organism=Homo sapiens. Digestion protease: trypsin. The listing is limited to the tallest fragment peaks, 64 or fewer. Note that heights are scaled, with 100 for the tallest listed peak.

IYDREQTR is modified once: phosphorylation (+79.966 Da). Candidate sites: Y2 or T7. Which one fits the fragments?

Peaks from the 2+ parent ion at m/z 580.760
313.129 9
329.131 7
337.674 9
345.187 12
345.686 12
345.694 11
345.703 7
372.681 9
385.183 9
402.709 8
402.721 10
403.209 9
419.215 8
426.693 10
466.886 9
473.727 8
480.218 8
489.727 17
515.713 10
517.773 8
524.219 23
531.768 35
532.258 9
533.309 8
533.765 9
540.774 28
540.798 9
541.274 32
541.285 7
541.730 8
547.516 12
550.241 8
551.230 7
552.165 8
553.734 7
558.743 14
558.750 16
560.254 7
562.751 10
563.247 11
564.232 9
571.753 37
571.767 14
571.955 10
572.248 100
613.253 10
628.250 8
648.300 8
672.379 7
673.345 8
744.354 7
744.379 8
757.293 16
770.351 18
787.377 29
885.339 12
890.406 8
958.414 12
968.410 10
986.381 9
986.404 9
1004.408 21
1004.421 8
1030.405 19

The modification must be on Y2, not on T7, to fit y_5 2+ at 345.187, b_5 at 757.293 and b_6 at 885.339. IY(ph)DREQTR, modified at Y2.

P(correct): 99%
Peak labels:
a_2	329.13
y_5 2+	345.19
y_6 2+	402.71
y_7-NH3 2+	515.71
y_7 2+	524.22
p-H3PO4 2+	531.77
p-H2O 2+	571.75
p-NH3 2+	572.25
b_4	628.25
b_5	757.29
y_6-NH3	787.38
b_6	885.34
b_7	986.40
y_7-NH3	1030.41